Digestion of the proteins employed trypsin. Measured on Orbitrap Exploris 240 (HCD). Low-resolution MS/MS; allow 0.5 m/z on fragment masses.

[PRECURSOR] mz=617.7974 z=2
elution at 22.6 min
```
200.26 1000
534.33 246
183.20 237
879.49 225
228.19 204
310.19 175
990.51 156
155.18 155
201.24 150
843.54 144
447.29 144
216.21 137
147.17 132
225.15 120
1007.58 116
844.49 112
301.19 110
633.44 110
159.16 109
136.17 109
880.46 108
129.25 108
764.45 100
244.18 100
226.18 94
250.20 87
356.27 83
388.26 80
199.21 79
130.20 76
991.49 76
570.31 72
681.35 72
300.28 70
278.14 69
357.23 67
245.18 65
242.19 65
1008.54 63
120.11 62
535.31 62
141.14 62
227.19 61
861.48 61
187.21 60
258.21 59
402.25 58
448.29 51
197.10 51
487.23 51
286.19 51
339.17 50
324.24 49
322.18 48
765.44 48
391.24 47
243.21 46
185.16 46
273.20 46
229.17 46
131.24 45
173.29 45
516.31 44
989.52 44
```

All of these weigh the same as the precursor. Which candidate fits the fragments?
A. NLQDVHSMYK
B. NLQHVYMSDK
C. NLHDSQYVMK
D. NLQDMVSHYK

The answer is D. Match counts for b and y ions: 8 for A, 7 for B, 4 for C and 10 for D.

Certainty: confident, 99%
Fragment assignments: 129.25 (y1-18) | 136.17 (imm. Y) | 147.17 (y1) | 200.26 (a2) | 228.19 (b2) | 310.19 (y2) | 339.17 (b3-17) | 356.27 (b3) | 447.29 (y3) | 448.29 (y3+i) | 516.31 (y4-18) | 534.33 (y4) | 535.31 (y4+i) | 633.44 (y5) | 764.45 (y6) | 765.44 (y6+i) | 861.48 (y7-18) | 879.49 (y7) | 880.46 (y7+i) | 989.52 (y8-18) | 990.51 (y8-17) | 991.49 (y8-17+i) | 1007.58 (y8) | 1008.54 (y8+i)